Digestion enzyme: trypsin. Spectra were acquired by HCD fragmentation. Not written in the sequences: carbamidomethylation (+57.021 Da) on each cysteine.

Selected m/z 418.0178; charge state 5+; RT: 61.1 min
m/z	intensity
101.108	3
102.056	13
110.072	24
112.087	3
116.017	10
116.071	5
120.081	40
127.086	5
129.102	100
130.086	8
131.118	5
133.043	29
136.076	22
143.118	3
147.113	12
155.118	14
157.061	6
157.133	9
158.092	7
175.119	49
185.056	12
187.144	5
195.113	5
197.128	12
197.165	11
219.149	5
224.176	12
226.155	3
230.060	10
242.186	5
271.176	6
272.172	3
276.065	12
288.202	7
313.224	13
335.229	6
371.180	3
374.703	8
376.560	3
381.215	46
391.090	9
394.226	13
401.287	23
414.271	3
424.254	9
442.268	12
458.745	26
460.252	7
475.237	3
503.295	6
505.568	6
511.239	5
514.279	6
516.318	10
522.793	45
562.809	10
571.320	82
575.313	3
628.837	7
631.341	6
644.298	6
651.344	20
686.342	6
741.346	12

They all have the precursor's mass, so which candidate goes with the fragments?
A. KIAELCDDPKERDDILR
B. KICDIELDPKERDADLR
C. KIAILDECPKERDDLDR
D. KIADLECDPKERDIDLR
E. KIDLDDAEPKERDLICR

A, that is, KIAELCDDPKERDDILR. b and y ions matched in the spectrum: 16 for A, 3 for B, 3 for C, 12 for D and 2 for E.

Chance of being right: 99%
Ions assigned:
- a1, 101.108
- E immonium, 102.056
- R-NH3 immonium, 112.087
- C(cam) immonium, 133.043
- y1-NH3, 158.092
- y1, 175.119
- b2-H2O, 224.176
- internal-PK, 226.155
- b2, 242.186
- y2-NH3, 271.176
- internal-CD, 276.065
- y2, 288.202
- b3, 313.224
- y9^3, 381.215
- internal-CDD, 391.090
- y6^2, 394.226
- y3, 401.287
- a4, 414.271
- b4-H2O, 424.254
- b4, 442.268
- y7^2, 458.745
- y12^3, 511.239
- y8-NH3^2, 514.279
- y4, 516.318
- y8^2, 522.793
- y9-NH3^2, 562.809
- y9^2, 571.320
- y10^2, 628.837
- y5, 631.341
- y11^2, 686.342